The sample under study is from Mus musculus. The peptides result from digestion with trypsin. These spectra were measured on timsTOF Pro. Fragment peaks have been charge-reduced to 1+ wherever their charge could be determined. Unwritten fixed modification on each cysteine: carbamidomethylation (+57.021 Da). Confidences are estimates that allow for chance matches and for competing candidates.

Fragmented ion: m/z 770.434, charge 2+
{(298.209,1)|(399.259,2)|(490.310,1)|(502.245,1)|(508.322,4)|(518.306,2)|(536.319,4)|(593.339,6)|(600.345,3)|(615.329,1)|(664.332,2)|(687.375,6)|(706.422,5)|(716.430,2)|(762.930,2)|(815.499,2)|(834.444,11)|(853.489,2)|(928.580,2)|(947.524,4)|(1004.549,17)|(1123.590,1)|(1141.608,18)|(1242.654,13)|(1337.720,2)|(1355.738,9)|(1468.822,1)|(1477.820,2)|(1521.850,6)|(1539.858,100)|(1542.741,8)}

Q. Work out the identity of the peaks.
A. 600.345 y6; 687.375 y7 +S; 834.444 y8 +F; 947.524 y9 +I; 1004.549 y10 +G; 1141.608 y11 +H; 1242.654 y12 +T; 1355.738 y13 +L; 1468.822 y14 +I; 298.209 b3 +AIL; 399.259 b4 +T; 536.319 b5 +H; 593.339 b6 +G; 706.422 b7 +I; 853.489 b8 +F; 1123.590 y11-H2O; 1337.720 y13-H2O; 518.306 b5-H2O; 508.322 a5; 1539.858 precursor

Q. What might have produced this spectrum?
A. AILTHGIFSGPAISR, 0.99

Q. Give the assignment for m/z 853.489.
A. Assignment for m/z 853.489: b8, i.e. the first 8 residues (AILTHGIF), charge 1+.

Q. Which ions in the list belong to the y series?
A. y6, y7, y8, y9, y10, y11, y12, y13 and y14.